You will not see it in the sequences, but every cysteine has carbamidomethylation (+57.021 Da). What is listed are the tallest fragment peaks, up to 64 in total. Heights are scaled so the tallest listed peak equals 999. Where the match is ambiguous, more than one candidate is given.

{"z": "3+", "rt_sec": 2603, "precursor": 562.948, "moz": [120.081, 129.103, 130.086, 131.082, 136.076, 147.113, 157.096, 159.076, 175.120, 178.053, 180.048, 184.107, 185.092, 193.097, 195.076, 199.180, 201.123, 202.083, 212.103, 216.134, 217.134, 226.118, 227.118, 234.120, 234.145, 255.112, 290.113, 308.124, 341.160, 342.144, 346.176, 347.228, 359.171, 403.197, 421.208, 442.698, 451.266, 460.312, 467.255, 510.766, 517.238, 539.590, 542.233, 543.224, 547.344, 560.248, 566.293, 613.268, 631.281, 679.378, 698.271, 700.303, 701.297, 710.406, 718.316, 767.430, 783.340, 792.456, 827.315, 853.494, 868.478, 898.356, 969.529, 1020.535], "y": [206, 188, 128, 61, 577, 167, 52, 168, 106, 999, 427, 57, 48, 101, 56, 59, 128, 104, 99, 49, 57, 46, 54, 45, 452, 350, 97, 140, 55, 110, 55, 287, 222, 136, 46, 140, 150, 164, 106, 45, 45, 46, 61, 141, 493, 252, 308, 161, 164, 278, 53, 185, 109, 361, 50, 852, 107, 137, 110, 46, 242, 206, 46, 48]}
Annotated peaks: F immonium at 120.081, y1-H2O at 129.103, y1-NH3 at 130.086, int(SA-CO) at 131.082, Y immonium at 136.076, y1 at 147.113, int(SA) at 159.076, a2 at 184.107, b2-NH3 at 195.076, int(SL) at 201.123, int(NS) at 202.083, b2 at 212.103, y2-H2O at 216.134, y2 at 234.145, int(GYS-H2O) at 290.113, int(GYS) at 308.124, b3-H2O at 341.160, b3-NH3 at 342.144, y3 at 347.228, b3 at 359.171, int(GYSL) at 421.208, y4 at 460.312, int(PFNSA) at 517.238, b5-H2O at 542.233, b5-NH3 at 543.224, y5 at 547.344, b5 at 560.248, b6-H2O at 613.268, b6 at 631.281, b7-H2O at 700.303, y6 at 710.406, b7 at 718.316, y7 at 767.430, y8 at 868.478, y9 at 969.529
Matches:
1. NPFNSASTTGYSLISK [firm, 99%]
PTMs: none | Molecular formula: C74H115N19O26 | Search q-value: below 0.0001 | From protein: Dipeptide/oligopeptide ABC transporter periplasmic protein (RAM_41245, A0A9R0P5V1) | Residues: 161-176 | Taxon: Amycolatopsis mediterranei | Precursor neutral mass: 1685.822 Da | Order not shown by the fragments: N1-P2, N4-S5
Likely interfering peptide: DHTAGTDEALLDIYR, charge 3, m/z 563.94; its peaks: y1 at 175.120, y3 at 451.266, y4 at 566.293, y5 at 679.378, b7 at 698.271, y6 at 792.456, b8 at 827.315, b9 at 898.356

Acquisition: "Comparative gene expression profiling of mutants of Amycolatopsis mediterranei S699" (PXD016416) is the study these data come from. The sample material stems from Amycolatopsis mediterranei S699. Recorded for this sample: material: cells. Digested with trypsin. These spectra were measured on Q Exactive.